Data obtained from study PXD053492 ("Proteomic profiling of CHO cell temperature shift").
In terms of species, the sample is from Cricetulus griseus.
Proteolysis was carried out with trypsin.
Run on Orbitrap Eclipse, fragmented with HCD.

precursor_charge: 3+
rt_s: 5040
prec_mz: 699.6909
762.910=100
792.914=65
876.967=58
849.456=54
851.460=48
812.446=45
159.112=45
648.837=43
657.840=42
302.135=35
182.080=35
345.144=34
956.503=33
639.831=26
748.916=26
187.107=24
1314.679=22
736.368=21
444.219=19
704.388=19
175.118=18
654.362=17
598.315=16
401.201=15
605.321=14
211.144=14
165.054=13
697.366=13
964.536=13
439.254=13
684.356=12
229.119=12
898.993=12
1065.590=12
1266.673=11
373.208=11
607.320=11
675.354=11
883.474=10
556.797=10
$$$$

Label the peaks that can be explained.
182.08	y1
345.14	y2
883.47	b7
556.80	b9²⁺
607.32	b10²⁺
1314.68	b11
657.84	b11²⁺
762.91	b13²⁺
812.45	b14²⁺
876.97	b15²⁺
598.32	b10-H2O²⁺
648.84	b11-H2O²⁺
697.37	b12-H2O²⁺
211.14	internal PL
229.12	internal VE
439.25	internal PLVE

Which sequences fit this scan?
IRLEAYHTQTTPLVEYY [confident, 99%]

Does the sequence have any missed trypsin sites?
Yes: after R2 (1 in all).

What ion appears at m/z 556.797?
m/z 556.797 is labelled b9²⁺, which refers to the first 9 residues (IRLEAYHTQ), charge 2+.